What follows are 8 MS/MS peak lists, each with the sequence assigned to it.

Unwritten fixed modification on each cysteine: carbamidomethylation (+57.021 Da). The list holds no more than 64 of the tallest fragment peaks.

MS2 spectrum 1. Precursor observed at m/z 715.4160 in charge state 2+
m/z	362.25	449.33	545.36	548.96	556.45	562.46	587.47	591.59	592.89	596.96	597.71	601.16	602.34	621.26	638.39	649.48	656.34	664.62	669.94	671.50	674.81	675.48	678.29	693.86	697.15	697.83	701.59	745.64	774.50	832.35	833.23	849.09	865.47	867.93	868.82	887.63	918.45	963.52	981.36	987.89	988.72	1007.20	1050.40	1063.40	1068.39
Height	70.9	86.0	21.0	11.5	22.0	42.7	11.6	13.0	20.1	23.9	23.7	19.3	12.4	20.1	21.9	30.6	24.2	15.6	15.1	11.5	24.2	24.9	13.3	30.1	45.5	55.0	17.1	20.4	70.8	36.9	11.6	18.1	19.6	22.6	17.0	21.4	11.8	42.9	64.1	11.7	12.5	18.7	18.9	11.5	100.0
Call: DLVNTIVLLSSQK (99%)
Molecular formula: C63H112N16O21; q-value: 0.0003; Order not shown by the fragments: D1-N4, S11-K13
Assignments: 362.25 -> y3+ | 449.33 -> y4+ | 545.36 -> y5-NH3+ | 562.46 -> y5+ | 638.39 -> b6-H2O+ | 656.34 -> b6+ | 675.48 -> y6+ | 774.50 -> y7+ | 887.63 -> y8+ | 988.72 -> y9+

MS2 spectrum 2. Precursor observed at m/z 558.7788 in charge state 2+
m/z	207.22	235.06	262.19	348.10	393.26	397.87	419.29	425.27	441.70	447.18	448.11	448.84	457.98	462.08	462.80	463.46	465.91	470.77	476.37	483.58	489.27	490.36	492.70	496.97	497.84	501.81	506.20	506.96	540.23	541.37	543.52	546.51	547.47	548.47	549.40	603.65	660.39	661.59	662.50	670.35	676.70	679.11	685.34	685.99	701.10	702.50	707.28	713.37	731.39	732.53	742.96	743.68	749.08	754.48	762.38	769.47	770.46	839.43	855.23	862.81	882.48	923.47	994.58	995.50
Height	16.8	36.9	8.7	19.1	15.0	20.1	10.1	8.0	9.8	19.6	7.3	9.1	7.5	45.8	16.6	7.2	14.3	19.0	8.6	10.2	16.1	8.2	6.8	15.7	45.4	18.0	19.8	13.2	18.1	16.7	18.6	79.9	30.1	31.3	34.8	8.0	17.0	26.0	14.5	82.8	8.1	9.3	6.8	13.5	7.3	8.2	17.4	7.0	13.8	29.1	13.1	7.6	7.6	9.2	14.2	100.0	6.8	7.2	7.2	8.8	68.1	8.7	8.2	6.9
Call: AYIVNYMSR (95%)
Molecular formula: C50H77N13O14S; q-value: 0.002; Order not shown by the fragments: A1-Y2, N5-Y6, S8-R9
Assignments: 207.22 -> a2+ | 235.06 -> b2+ | 262.19 -> y2+ | 348.10 -> b3+ | 393.26 -> y3+ | 441.70 -> y7++ | 447.18 -> b4+ | 448.11 -> b4+ isotope | 549.40 -> p-H2O++ | 670.35 -> y5+ | 707.28 -> b6-NH3+ | 769.47 -> y6+ | 770.46 -> y6+ isotope | 855.23 -> b7+ | 882.48 -> y7+

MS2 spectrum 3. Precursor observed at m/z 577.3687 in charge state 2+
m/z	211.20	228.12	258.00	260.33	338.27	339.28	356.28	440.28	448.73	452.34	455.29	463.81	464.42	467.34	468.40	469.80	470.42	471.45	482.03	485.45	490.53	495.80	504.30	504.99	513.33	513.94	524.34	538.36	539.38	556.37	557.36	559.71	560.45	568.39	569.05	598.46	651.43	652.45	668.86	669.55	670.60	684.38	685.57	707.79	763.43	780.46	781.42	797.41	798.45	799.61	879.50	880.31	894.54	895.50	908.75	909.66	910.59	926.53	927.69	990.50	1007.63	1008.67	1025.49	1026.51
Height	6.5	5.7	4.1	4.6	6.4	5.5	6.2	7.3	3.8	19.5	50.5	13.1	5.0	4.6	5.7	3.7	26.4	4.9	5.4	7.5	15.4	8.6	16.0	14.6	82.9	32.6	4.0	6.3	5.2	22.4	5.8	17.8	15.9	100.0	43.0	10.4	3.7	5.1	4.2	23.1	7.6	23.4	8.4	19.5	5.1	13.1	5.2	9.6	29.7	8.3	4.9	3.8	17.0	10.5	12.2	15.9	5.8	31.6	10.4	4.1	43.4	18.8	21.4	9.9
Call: KVQEAKPLIK (99%)
Molecular formula: C53H96N14O14; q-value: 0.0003; Order not shown by the fragments: P7-L8
Assignments: 211.20 -> b2-NH3+ | 228.12 -> b2+ | 260.33 -> y2+ | 338.27 -> b3-H2O+ | 452.34 -> y4-H2O+ | 463.81 -> y8++ | 467.34 -> b4-H2O+ | 468.40 -> b4-NH3+ | 470.42 -> y4+ | 471.45 -> y4+ isotope | 485.45 -> b4+ | 504.30 -> b9++ or y9-H2O++ | 513.33 -> y9++ | 538.36 -> b5-H2O+ | 556.37 -> b5+ | 557.36 -> b5+ isotope | 568.39 -> p-H2O++ | 598.46 -> y5+ | 651.43 -> y6-H2O+ | 652.45 -> y6-NH3+ | 669.55 -> y6+ | 670.60 -> y6+ isotope | 684.38 -> b6+ | 685.57 -> b6+ isotope | 763.43 -> b7-H2O+ | 780.46 -> y7-H2O+ | 798.45 -> y7+ | 799.61 -> y7+ isotope | 894.54 -> b8+ | 895.50 -> b8+ isotope | 926.53 -> y8+ | 927.69 -> y8+ isotope | 990.50 -> b9-NH3+ | 1007.63 -> b9+ | 1008.67 -> b9+ isotope | 1025.49 -> y9+ | 1026.51 -> y9+ isotope

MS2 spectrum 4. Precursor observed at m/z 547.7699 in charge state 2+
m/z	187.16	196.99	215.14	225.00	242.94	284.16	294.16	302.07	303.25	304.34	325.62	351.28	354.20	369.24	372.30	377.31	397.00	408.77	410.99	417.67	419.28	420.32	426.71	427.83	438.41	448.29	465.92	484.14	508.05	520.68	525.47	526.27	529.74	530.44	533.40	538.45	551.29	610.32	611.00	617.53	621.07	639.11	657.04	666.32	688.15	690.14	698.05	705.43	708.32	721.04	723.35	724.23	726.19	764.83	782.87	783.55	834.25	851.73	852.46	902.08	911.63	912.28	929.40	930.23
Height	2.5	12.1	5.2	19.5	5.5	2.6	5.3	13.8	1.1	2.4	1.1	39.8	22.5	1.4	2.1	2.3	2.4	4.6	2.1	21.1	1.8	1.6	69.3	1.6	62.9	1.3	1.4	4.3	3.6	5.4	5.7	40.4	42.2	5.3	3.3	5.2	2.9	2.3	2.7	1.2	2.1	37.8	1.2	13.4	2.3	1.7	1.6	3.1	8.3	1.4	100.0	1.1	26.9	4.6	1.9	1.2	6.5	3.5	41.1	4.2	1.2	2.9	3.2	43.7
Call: EIEGDLSGFK (99%)
Molecular formula: C48H75N11O18; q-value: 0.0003; Protein: Os02g0187500 protein (Os02g0187500, Q0E395); Order not shown by the fragments: E1-I2, F9-K10
Assignments: 215.14 -> a2+ | 225.00 -> b2-H2O+ | 242.94 -> b2+ | 294.16 -> y2+ | 351.28 -> y3+ | 354.20 -> b3-H2O+ | 372.30 -> b3+ | 417.67 -> y8-H2O++ | 426.71 -> y8++ | 438.41 -> y4+ | 526.27 -> b5-H2O+ | 533.40 -> y5-H2O+ | 551.29 -> y5+ | 666.32 -> y6+ | 705.43 -> y7-H2O+ | 723.35 -> y7+ | 724.23 -> y7+ isotope | 726.19 -> b7-H2O+ | 834.25 -> y8-H2O+ | 852.46 -> y8+

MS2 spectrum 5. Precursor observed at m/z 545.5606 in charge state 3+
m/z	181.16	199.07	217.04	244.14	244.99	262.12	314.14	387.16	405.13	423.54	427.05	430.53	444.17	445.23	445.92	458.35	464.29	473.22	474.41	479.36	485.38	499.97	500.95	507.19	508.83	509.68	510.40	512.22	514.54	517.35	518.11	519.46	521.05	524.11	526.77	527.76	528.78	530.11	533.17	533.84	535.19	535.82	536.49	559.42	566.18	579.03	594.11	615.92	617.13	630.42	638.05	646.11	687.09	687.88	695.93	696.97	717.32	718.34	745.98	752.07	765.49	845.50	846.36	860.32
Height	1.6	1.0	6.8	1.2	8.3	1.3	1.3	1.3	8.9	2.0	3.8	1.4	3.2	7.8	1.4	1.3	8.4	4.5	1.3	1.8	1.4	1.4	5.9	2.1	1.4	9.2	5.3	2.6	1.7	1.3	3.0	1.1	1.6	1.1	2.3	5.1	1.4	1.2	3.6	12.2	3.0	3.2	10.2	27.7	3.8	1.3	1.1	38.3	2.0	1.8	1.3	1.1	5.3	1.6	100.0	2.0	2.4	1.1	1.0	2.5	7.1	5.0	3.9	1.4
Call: DECIVEHGESACTK (99%)
Molecular formula: C64H103N19O27S2; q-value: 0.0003; Protein: Copper chaperone COX17-1 (Os02g0794600, B9F400); Order not shown by the fragments: D1-E2, H7-E9, S10-K14
Assignments: 217.04 -> a2+ | 244.99 -> b2+ | 405.13 -> b3+ | 445.23 -> y8++ | 464.29 -> y12+++ | 509.68 -> y9++ | 518.11 -> b4+ | 535.19 -> b9++ | 559.42 -> y10++ | 566.18 -> y5+ | 615.92 -> y11++ | 695.93 -> y12++

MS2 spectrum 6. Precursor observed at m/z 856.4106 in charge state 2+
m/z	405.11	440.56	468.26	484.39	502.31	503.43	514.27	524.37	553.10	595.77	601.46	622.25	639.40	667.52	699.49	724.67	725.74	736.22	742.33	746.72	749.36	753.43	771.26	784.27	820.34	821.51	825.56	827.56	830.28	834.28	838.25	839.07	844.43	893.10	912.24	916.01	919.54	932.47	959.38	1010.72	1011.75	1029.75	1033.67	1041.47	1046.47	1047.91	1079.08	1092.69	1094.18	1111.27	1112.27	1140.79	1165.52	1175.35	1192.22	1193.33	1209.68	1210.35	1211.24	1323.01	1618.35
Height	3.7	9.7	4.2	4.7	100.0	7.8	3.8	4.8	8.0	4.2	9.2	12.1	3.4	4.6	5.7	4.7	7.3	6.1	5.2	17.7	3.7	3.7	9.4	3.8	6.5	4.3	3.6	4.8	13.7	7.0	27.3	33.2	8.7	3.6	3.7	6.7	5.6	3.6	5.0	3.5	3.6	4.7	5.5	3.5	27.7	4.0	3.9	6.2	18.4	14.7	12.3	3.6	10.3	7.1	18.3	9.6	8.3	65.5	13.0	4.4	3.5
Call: LFEYISENDVPTER (99%)
Molecular formula: C76H114N18O27; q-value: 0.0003; Order not shown by the fragments: L1-Y4, N8-D9, T12-R14
Assignments: 405.11 -> y3+ | 502.31 -> y4+ | 503.43 -> y4+ isotope | 553.10 -> b4+ | 601.46 -> y5+ | 753.43 -> b6+ | 830.28 -> y7+ | 959.38 -> y8+ | 1046.47 -> y9+ | 1094.18 -> b9-NH3+ | 1111.27 -> b9+ | 1112.27 -> b9+ isotope | 1210.35 -> b10+ | 1211.24 -> b10+ isotope

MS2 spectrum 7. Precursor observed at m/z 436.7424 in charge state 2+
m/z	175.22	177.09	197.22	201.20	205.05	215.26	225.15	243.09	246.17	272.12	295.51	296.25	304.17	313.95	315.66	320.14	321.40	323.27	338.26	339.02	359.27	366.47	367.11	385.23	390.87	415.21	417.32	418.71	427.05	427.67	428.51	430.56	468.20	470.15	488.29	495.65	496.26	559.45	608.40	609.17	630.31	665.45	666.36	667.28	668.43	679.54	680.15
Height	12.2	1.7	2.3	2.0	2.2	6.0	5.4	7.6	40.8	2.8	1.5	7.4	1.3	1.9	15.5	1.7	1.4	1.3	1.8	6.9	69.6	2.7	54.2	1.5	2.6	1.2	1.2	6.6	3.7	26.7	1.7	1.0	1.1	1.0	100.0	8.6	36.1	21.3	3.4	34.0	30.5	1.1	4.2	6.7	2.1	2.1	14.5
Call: EIAAELAR (99%)
Molecular formula: C37H65N11O13; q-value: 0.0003; Order not shown by the fragments: E1-I2
Assignments: 175.22 -> y1+ | 215.26 -> a2+ | 225.15 -> b2-H2O+ | 243.09 -> b2+ | 246.17 -> y2+ | 296.25 -> b3-H2O+ | 315.66 -> y6++ | 359.27 -> y3+ | 367.11 -> b4-H2O+ | 427.67 -> p-H2O++ | 488.29 -> y4+ | 496.26 -> b5-H2O+ | 559.45 -> y5+ | 630.31 -> y6+

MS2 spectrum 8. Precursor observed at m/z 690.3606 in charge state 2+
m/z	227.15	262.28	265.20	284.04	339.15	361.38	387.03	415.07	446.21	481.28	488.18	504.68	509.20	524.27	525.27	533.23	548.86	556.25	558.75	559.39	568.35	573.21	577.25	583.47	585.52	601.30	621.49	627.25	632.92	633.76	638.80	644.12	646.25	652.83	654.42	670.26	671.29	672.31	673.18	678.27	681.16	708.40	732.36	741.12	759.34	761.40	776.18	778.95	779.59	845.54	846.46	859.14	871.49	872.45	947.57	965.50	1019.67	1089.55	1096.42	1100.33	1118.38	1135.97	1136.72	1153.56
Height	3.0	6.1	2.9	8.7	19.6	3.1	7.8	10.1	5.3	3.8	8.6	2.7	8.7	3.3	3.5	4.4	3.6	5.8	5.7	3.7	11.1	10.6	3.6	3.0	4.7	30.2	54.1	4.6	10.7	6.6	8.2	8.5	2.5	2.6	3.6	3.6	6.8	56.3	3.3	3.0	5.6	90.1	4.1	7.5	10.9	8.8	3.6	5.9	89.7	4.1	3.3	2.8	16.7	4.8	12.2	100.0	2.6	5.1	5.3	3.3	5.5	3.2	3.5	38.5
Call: LLGMWASPYVSR (99%)
Molecular formula: C64H98N16O16S; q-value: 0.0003; Protein: Glutathione S-transferase (OsJ_32235, Q7G7G1); Order not shown by the fragments: Y9-V10, S11-R12
Assignments: 227.15 -> b2+ | 262.28 -> y2+ | 284.04 -> b3+ | 415.07 -> b4+ | 524.27 -> y4+ | 548.86 -> y9++ | 568.35 -> y10-H2O++ | 573.21 -> a5+ | 577.25 -> y10++ | 601.30 -> b5+ | 621.49 -> y5+ | 654.42 -> b6-H2O+ | 672.31 -> b6+ | 673.18 -> b6+ isotope | 708.40 -> y6+ | 759.34 -> b7+ | 761.40 -> y7-H2O+ | 779.59 -> y7+ | 947.57 -> y8-H2O+ | 965.50 -> y8+ | 1153.56 -> y10+

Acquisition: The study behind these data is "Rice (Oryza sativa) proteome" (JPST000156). Sample: Oryza sativa. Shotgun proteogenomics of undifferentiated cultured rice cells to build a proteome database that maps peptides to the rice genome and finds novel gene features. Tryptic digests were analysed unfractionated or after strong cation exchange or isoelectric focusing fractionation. Digestion enzyme: trypsin. The instrument used was LTQ Orbitrap. Expect fragment mass errors of up to 0.5 m/z.